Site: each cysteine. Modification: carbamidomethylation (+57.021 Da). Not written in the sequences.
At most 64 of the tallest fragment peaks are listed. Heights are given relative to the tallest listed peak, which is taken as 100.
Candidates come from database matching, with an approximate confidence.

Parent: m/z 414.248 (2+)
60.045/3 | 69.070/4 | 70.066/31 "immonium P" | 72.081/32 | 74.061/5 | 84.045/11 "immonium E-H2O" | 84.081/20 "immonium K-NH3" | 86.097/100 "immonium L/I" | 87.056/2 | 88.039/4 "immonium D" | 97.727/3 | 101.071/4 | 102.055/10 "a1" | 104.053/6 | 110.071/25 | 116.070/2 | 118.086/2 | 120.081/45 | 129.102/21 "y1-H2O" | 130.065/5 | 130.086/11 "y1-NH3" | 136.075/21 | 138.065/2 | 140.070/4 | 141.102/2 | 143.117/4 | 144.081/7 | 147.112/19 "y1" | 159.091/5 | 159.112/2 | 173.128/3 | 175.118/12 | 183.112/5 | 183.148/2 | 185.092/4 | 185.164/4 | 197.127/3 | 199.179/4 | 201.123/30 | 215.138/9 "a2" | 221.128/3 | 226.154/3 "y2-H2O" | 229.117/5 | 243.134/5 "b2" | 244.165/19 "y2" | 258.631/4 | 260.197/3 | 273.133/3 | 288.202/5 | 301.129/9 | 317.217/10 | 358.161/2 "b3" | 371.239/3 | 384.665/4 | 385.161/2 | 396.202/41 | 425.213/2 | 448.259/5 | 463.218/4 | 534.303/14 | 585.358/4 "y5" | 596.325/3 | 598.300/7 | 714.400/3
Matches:
- EIDLIPK - 75%
- IEVEIPK - 5%

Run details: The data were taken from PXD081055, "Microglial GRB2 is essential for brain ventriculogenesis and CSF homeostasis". Organism: Mus musculus. The proteins had been digested by trypsin. The measurements used Q Exactive Plus as the mass spectrometer and HCD for fragmentation.